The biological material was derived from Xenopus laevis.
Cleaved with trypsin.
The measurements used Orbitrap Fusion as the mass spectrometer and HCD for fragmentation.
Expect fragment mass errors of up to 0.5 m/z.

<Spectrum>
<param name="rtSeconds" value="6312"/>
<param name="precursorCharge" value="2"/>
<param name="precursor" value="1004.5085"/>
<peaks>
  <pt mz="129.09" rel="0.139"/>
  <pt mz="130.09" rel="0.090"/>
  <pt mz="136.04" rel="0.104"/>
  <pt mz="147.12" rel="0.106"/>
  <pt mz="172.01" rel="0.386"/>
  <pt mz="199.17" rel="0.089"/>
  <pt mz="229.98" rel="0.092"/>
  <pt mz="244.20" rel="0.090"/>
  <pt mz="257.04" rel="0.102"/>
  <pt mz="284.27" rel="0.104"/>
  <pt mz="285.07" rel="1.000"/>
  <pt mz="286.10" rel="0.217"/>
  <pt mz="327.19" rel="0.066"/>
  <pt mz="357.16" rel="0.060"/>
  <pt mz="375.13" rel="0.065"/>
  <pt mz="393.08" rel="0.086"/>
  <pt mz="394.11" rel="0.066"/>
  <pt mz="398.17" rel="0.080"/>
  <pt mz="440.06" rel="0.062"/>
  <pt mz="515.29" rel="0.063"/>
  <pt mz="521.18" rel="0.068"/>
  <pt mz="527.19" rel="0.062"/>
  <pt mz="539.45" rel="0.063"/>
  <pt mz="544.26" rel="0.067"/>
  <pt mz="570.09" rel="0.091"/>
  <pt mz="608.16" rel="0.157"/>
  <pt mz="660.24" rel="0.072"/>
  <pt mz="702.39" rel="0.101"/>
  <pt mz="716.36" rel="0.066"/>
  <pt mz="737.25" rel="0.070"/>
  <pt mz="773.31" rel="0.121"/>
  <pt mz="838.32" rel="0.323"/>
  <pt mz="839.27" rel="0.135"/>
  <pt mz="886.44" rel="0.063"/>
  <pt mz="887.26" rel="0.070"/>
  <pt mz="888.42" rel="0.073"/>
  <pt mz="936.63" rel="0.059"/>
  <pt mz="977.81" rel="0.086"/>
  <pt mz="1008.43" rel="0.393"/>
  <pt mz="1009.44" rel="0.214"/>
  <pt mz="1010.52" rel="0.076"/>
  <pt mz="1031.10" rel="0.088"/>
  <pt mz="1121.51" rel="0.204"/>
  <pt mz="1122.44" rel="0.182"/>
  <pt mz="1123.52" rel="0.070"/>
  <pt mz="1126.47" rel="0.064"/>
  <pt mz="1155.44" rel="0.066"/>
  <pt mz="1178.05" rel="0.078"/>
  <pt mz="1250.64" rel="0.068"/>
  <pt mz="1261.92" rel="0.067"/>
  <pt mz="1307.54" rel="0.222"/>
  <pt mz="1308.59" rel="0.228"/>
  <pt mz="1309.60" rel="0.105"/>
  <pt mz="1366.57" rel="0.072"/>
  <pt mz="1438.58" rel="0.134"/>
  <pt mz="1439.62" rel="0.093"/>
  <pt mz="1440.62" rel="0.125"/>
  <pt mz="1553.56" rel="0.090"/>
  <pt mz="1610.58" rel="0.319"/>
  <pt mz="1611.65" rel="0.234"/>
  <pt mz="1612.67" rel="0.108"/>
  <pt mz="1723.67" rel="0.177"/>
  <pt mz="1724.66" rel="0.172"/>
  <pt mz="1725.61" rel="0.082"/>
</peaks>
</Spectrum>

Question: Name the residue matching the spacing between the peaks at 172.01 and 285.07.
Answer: A residue mass of 113.08, that of leucine or isoleucine (L/I), matches the observed gap of 113.06.

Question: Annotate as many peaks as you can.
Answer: 147.12 is y1 | 521.18 is y4 | 608.16 is y5 | 737.25 is y6 | 838.32 is y7 | 1008.43 is y9 | 1121.51 is y10 | 1250.64 is y11 | 1307.54 is y12 | 1438.58 is y13 | 1553.56 is y14 | 1610.58 is y15 | 1723.67 is y16 | 172.01 is b2 | 285.07 is b3 | 398.17 is b4 | 570.09 is b6 | 887.26 is b9 | 129.09 is y1-H2O | 357.16 is y3-NH3 | 257.04 is a3 | 839.27 is y7 iso1 | 1009.44 is y9 iso1 | 1122.44 is y10 iso1 | 1308.59 is y12 iso1 | 1439.62 is y13 iso1 | 1611.65 is y15 iso1 | 1724.66 is y16 iso1

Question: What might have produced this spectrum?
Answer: NGIIGDMGELGITESFQVK 99%

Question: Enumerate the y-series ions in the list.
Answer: y1, y4, y5, y6, y7, y9, y10, y11, y12, y13, y14, y15 and y16.

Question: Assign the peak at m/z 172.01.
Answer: The peak at m/z 172.01 is b2: the first 2 residues (NG), charge 1+.

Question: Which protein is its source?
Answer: T-complex protein 1 subunit beta (cct2.L, A0A1L8GYM0), residues 482 to 500.

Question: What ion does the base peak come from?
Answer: That peak, m/z 285.07, is b3: the first 3 residues (NGI), charge 1+.